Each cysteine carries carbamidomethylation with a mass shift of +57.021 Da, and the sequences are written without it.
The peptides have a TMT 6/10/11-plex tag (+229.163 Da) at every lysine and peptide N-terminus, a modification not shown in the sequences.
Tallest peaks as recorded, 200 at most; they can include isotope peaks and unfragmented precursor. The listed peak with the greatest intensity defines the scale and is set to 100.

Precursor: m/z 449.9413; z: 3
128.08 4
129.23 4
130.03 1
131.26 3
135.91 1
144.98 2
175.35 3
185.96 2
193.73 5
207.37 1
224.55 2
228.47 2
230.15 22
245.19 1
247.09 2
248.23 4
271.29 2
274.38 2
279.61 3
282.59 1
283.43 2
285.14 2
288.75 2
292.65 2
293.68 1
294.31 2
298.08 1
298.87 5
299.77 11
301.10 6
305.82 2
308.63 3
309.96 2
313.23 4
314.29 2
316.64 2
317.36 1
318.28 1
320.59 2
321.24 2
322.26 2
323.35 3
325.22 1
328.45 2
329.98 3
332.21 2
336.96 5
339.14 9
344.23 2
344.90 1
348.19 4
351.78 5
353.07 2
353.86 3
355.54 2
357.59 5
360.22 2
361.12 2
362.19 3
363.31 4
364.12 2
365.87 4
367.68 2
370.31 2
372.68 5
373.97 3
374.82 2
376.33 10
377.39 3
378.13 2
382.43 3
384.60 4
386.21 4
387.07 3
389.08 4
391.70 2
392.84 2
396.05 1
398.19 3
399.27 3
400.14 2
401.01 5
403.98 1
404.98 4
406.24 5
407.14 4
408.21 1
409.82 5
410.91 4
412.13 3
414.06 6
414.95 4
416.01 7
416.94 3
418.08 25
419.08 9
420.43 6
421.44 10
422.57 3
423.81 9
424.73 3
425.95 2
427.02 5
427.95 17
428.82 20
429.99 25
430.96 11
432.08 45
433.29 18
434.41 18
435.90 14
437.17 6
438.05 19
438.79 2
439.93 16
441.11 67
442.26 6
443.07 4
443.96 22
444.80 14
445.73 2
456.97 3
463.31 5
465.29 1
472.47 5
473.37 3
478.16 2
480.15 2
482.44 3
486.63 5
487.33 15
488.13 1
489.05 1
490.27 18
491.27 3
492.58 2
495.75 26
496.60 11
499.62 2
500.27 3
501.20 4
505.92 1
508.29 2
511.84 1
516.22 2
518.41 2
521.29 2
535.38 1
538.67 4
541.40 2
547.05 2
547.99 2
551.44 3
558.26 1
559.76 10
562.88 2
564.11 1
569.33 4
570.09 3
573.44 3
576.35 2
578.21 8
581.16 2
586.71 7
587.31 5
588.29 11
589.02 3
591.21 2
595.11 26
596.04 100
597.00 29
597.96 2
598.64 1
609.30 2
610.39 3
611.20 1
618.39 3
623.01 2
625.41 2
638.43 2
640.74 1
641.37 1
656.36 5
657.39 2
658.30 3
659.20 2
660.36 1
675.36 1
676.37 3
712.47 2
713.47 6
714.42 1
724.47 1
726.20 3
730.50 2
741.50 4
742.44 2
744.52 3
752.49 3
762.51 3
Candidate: RLSSGQNK
Probability: 0.90
Other candidates: none
Mods: only the fixed ones
Chemical formula: C51[13C]8H104N16[15N]2O17
Calculated mass: 1346.8036 Da
Matched intensity: 8%
Bond coverage: 4 of 7
Protein's organism: Homo sapiens
Neutral mass: 1346.802 Da
Residues whose order the peaks leave open: R1-S3, S4-G5
Labelled peaks: 429.99 -> b6++ | 443.96 -> prec-H2O+++ | 490.27 -> y2 | 376.33 -> y1 | 377.39 -> y1 isotope | 618.39 -> y3 | 491.27 -> y2 isotope | 762.51 -> y5

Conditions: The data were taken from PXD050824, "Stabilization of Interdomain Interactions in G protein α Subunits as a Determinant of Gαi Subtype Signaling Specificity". Organism: Homo sapiens. enzyme=trypsin. Instrument: Orbitrap Fusion (fragmentation by CID). Fragment tolerance: 0.5 m/z.